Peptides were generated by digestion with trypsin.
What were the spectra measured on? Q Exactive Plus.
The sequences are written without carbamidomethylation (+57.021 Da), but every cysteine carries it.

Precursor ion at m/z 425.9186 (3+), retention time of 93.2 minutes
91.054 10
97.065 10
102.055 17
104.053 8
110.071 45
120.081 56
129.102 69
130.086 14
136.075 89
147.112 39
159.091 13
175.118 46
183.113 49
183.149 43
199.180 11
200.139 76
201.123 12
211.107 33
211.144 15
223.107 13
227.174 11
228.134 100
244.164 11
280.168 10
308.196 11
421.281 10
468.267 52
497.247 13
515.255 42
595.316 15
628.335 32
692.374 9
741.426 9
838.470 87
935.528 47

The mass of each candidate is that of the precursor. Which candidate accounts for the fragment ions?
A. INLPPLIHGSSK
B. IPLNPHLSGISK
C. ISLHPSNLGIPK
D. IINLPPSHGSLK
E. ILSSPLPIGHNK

Choose A, INLPPLIHGSSK. Ion types: b and y; matched: 8 for A, 4 for B, 3 for C, 5 for D and 2 for E.

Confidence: 99%
Peak labels: y1+ (147.112), y5+ (515.255), y6+ (628.335), y7+ (741.426), y8+ (838.470), y9+ (935.528), y9++ (468.267), b2+ (228.134), y1-H2O+ (129.102), y1-NH3+ (130.086), y5-H2O+ (497.247), b2-NH3+ (211.107), a2+ (200.139), internal LP-CO (183.149), internal LI-CO (199.180), internal LP (211.144), internal LI (227.174), internal LPP (308.196), internal LPPL (421.281), imm(H) (110.071)